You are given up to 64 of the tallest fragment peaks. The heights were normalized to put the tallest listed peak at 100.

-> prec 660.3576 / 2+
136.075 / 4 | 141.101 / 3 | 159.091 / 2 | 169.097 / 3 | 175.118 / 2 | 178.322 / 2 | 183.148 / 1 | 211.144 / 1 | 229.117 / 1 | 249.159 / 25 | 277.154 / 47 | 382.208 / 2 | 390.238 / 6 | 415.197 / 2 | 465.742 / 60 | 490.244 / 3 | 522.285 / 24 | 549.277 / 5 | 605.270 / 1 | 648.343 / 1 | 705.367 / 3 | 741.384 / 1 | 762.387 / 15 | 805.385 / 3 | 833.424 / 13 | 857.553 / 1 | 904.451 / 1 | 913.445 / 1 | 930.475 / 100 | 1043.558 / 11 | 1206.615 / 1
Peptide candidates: {"LYLPAGGVSTWR": "firm"}
Modified residues: none | Intensity explained: 96% | Backbone bonds with an ion: 9 of 11 | Precursor neutral mass: 1318.701 Da | Order not fixed by the main ion series: S9-W11
Fragment assignments: 175.118 y1 | 549.277 y4 | 648.343 y5 | 705.367 y6 | 762.387 y7 | 833.424 y8 | 930.475 y9 | 465.742 y9(2+) | 1043.558 y10 | 522.285 y10(2+) | 1206.615 y11 | 277.154 b2 | 390.238 b3 | 913.445 y9-NH3 | 249.159 a2 | 141.101 internal PA-CO | 169.097 internal PA | 183.148 internal LP-CO | 211.144 internal LP | 382.208 internal PAGGV | 136.075 immonium Y | 159.091 immonium W

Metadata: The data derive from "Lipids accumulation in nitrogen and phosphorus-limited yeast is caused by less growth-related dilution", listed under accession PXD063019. The study's record names Yarrowia lipolytica and Rhodotorula toruloides. The sample: strain: IFO0880; material: cells; method: label-free data-dependent acquisition, Orbitrap Fusion Lumos. Digestion: trypsin. The fragments were produced by HCD.